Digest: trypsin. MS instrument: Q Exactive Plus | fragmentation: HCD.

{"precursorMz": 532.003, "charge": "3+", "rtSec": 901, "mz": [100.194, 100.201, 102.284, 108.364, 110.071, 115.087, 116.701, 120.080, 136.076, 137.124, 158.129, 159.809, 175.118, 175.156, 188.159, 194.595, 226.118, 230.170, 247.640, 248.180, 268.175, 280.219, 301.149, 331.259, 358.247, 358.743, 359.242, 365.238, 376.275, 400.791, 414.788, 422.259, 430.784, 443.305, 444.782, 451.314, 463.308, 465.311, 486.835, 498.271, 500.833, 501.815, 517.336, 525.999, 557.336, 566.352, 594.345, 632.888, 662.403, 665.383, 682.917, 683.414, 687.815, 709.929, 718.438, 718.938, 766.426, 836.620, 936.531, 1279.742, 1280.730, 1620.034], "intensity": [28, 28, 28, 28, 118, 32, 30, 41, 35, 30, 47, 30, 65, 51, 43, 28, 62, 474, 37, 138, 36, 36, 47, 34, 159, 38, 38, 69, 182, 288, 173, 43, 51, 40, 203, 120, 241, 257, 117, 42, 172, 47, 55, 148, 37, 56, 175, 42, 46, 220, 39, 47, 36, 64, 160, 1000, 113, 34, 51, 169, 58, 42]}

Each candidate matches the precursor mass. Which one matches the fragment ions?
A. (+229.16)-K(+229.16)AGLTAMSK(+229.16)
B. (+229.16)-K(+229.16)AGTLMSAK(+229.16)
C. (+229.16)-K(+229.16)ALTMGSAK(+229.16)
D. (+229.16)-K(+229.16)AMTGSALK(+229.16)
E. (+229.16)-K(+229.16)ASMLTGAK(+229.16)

Candidate A. Matched b and y ions: 11 for A, 5 for B, 2 for C, 2 for D and 2 for E.

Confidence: 0.99
Assignments:
230.170	cleaved tag
358.247	b3^2+
359.242	y1-17
376.275	y1
414.788	b4^2+
463.308	y2
465.311	b5^2+
500.833	b6^2+
525.999	parent-18^3+
557.336	b7-18^2+
566.352	b7^2+
594.345	y3
665.383	y4
766.426	y5
936.531	y7